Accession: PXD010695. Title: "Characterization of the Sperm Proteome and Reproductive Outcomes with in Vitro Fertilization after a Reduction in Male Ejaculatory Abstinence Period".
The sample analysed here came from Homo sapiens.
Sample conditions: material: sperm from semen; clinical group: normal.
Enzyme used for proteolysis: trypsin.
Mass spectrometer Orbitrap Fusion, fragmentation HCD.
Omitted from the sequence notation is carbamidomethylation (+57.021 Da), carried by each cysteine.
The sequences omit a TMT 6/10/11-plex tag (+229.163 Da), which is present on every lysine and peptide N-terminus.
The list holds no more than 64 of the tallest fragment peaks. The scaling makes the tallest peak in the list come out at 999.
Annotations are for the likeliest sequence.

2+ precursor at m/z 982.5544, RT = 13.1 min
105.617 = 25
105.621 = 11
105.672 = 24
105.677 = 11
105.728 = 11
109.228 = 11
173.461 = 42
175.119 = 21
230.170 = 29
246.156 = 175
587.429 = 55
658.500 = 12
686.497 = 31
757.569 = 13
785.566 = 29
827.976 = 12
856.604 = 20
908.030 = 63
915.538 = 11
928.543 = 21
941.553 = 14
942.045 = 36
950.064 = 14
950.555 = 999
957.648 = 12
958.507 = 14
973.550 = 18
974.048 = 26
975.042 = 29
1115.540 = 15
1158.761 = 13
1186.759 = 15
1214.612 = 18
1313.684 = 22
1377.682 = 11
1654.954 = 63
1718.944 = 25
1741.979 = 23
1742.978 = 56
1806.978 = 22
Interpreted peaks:
| m/z | ion |
|---|---|
| 175.119 | y1 |
| 246.156 | y2 |
| 1377.682 | y13 |
| 587.429 | b1 |
| 686.497 | b2 |
| 785.566 | b3 |
| 856.604 | b4 |
| 957.648 | b5 |
| 1186.759 | b7 |
| 1718.944 | b12 |
| 1115.540 | y11-64 |
| 1214.612 | y12-64 |
| 1313.684 | y13-64 |
| 1654.954 | b12-64 |
| 658.500 | a2 |
| 757.569 | a3 |
| 1158.761 | a7 |
| 950.555 | p-64^2+ |
| 973.550 | p-18^2+ |
| 974.048 | p-17^2+ |
| 230.170 | intact tag |
Proposed sequence: KVVATTQM(+15.99)QAADAR (confident)
Error: +0.8 ppm; Intensity explained: 78%; Backbone bonds with an ion: 8 of 13; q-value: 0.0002; Protein: Aminopeptidase N (ANPEP, P15144); Location: 205-218; Observed mass: 1963.094 Da; Stretches of unproven order: T6-Q7, M8-D12